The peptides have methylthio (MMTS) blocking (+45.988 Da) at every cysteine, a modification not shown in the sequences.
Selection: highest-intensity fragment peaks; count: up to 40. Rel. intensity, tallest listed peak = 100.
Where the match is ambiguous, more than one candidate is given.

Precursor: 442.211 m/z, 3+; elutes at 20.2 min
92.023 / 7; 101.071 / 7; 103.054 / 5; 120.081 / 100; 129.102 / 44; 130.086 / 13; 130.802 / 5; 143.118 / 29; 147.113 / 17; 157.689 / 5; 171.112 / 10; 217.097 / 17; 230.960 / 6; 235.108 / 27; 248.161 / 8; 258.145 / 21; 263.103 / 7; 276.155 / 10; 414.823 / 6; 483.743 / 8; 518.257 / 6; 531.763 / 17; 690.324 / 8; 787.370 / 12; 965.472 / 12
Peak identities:
m/z 147.113: y1 +K
m/z 276.155: y2 +E
m/z 965.472: y8
m/z 531.763: y9++ +P
m/z 263.103: b2 +FD
m/z 129.102: y1-H2O
m/z 130.086: y1-NH3
m/z 258.145: y2-H2O
m/z 235.108: a2
m/z 120.081: immonium F
Best match: FDPTYRPGDEK [highly likely, 90%]
Modifications: none
Matched intensity: 66%
Bond coverage: 4 of 10
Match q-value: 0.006
From protein: Uncharacterized protein LOC103515486 (LOC103515486, A0A1S3DC36)
Protein's organism: Diaphorina citri
Precursor neutral mass: 1323.611 Da
Residues the ladder does not order: F1-D2, T4-D9

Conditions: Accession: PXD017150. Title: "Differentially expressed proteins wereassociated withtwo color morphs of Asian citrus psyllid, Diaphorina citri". Biological source: Diaphorina citri. Digestion was done with trypsin. Instrument for these spectra: Q Exactive.